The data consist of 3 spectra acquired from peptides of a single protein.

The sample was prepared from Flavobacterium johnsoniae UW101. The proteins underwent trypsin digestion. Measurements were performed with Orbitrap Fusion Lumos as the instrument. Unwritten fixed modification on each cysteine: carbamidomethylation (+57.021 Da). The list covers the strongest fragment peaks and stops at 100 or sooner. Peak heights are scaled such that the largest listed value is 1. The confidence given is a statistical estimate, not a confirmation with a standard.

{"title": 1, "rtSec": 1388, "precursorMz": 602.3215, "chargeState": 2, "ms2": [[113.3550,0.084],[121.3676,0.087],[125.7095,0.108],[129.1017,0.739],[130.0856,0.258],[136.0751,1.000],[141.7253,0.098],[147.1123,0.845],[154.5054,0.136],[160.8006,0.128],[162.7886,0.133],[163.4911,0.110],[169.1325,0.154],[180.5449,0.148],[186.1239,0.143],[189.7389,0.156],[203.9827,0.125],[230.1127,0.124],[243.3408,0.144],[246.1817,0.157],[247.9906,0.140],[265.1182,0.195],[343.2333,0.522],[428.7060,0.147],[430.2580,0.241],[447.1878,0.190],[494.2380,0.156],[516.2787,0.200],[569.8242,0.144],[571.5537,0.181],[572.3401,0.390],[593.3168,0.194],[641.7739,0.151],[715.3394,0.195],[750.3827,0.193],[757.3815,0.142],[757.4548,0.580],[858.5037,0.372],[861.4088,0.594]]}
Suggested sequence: [Gln->pyro-Glu]-QAYTGKTQPVK
P(correct): 0.99
Not ruled out: n/a
Peak identities: 129.10 y1-H2O | 130.09 y1-NH3 | 136.08 imm. Y | 147.11 y1 | 186.12 internal GK | 230.11 internal TQ | 246.18 y2 | 265.12 internal YT | 343.23 y3 | 447.19 b4 | 572.34 y5 | 593.32 precursor-H2O^2+ | 715.34 b7-H2O | 757.45 y7 | 858.50 y8 | 861.41 b8

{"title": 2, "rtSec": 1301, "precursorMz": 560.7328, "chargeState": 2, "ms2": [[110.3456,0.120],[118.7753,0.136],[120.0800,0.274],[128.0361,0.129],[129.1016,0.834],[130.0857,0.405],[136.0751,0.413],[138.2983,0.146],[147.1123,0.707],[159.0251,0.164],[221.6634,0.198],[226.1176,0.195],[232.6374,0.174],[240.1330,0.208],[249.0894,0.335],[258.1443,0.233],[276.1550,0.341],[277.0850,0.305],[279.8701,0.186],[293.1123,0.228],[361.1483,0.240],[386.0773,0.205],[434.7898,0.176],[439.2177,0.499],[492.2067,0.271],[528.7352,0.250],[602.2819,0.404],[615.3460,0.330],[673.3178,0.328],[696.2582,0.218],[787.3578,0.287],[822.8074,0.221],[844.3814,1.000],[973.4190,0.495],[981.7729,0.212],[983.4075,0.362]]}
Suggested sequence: M[Oxidation]EGNAYYEK
P(correct): 0.99
Not ruled out: n/a
Peak identities: 129.10 y1-H2O | 130.09 y1-NH3 | 136.08 imm. Y | 147.11 y1 | 249.09 a2 | 258.14 y2-H2O | 276.16 y2 | 277.09 b2 | 293.11 internal YE | 439.22 y3 | 528.74 precursor-CH4SO^2+ | 602.28 y4 | 673.32 y5 | 787.36 y6 | 844.38 y7 | 973.42 y8

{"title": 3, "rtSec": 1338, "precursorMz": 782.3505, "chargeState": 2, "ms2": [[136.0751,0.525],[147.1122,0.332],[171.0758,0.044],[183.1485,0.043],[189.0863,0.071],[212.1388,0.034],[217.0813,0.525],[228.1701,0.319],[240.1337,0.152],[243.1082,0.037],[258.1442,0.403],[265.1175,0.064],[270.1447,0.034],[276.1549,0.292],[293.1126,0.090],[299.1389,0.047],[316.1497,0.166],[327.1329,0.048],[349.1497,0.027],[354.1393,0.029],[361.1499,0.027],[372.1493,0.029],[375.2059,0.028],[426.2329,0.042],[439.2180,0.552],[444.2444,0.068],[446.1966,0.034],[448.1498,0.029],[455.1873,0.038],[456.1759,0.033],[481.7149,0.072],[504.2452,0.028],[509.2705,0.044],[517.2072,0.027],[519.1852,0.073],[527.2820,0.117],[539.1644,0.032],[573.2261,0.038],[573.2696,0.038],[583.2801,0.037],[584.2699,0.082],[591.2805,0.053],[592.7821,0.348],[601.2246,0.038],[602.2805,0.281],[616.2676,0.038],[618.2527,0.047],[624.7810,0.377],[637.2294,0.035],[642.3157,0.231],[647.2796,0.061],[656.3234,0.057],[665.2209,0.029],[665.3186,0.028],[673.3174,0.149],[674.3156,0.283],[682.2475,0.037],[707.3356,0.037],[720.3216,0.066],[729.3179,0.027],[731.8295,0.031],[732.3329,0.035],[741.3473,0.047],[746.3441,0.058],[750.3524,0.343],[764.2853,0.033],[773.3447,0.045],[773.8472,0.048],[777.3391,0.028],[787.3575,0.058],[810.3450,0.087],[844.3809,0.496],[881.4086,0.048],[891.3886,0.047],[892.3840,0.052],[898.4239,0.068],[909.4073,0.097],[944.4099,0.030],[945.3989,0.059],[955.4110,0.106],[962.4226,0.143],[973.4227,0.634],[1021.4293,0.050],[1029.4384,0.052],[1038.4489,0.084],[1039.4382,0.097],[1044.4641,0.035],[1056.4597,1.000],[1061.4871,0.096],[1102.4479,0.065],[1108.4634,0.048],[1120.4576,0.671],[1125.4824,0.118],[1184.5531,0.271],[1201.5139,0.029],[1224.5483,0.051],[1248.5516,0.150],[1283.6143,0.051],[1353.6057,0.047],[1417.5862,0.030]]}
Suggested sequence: TDVKM[Oxidation]EGNAYYEK
P(correct): 0.99
Not ruled out: n/a
Peak identities: 136.08 imm. Y | 147.11 y1 | 189.09 a2 | 217.08 b2 | 228.17 internal VK | 243.11 internal GNA | 258.14 y2-H2O | 265.12 internal YE-CO | 276.15 y2 | 293.11 internal YE | 299.14 internal YY-CO | 316.15 b3 | 327.13 internal YY | 349.15 internal NAY | 372.15 internal EGNA | 375.21 internal VKM[Oxidation] | 426.23 b4-H2O | 439.22 y3 | 444.24 b4 | 446.20 b8^2+ | 448.15 internal M[Oxidation]EGN | 456.18 internal YYE | 481.71 b9^2+ | 504.25 internal VKM[Oxidation]E | 527.28 b5-CH4SO | 573.27 b5-H2O | 584.27 y4-H2O | 591.28 b5 | 592.78 y10-CH4SO^2+ | 602.28 y4 | 616.27 y10-NH3^2+ | 624.78 y10^2+ | 642.32 y11-CH4SO^2+ | 656.32 b6-CH4SO | 673.32 y5 | 674.32 y11^2+ | 720.32 b6 | 731.83 y12^2+ | 732.33 y12^2+ isotope | 750.35 precursor-CH4SO^2+ | 773.34 precursor-H2O^2+ | 773.85 precursor-H2O^2+ isotope | 777.34 b7 | 787.36 y6 | 844.38 y7 | 891.39 b8 | 892.38 b8 isotope | 898.42 b9-CH4SO | 944.41 b9-H2O | 945.40 b9-NH3 | 955.41 y8-H2O | 962.42 b9 | 973.42 y8 | 1056.46 y9-CH4SO | 1061.49 b10-CH4SO | 1102.45 y9-H2O | 1108.46 b10-NH3 | 1120.46 y9 | 1125.48 b10 | 1184.55 y10-CH4SO | 1224.55 b11-CH4SO | 1248.55 y10 | 1417.59 b12

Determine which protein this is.
Cytochrome c, class I (Fjoh_1634, A5FJF1).

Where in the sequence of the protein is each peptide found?
QAYTGKTQPVK (336-346), TDVKMEGNAYYEK (403-415), MEGNAYYEK (407-415).

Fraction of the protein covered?
Residues covered: 24; residues in the protein: 444; coverage: 5%.